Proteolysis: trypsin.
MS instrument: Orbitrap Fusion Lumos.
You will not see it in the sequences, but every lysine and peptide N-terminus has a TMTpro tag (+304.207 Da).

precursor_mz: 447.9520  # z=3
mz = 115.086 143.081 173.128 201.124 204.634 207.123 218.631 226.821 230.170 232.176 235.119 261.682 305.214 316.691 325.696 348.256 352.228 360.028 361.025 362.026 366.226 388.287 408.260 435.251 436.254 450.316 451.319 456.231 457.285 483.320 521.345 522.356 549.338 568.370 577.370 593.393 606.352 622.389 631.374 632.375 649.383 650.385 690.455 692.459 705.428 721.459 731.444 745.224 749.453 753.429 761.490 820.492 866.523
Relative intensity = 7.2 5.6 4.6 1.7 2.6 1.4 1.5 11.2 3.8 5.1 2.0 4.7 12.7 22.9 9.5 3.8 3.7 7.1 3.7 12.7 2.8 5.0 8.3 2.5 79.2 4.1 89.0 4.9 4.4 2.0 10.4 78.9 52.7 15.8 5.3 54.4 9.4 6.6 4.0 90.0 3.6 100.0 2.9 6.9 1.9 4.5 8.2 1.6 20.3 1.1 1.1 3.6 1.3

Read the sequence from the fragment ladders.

Given a precursor m/z of 447.9520 and a charge of 3+, the neutral mass equals 1340.834 Da.

Starting from water plus a proton (19.018), the y series reads from the C-terminus:
y1 451.319: +432.301 = K(+304.21)
y2 522.356: +71.037 = A
y3 593.393: +71.037 = A
y4 692.459: +99.066 = V
From the final y ion to the full peptide (MH+): 649.38 = unidentified residues

b-ion series, N-terminus onward, starting at 1.007 (a proton):
b1 436.254: +435.247 = M with the terminal +304.21
b2 549.338: +113.084 = L/I
b3 650.385: +101.047 = T
b4 749.453: +99.068 = V
b5 820.492: +71.039 = A
Step from the last b ion to MH+ less water: 503.34 = maybe A + K(+304.21); order not shown

Spectrum assigned to MITVAAK (calc. 1340.835 Da). Note that the steps do not separate L from I.

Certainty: 0.99
Peak identities: internal-AA-CO (115.09) | internal-AA (143.08) | internal-TV-CO (173.13) | internal-TV (201.12) | y2++ (261.68) | tag ion (305.21) | a1+ (408.26) | b1+ (436.25) | y1+ (451.32) | a2+ (521.35) | y2+ (522.36) | b2+ (549.34) | y3+ (593.39) | a3+ (622.39) | b3-H2O+ (632.38) | b3+ (650.39) | y4+ (692.46) | a4+ (721.46) | b4-H2O+ (731.44) | b4+ (749.45) | b5+ (820.49)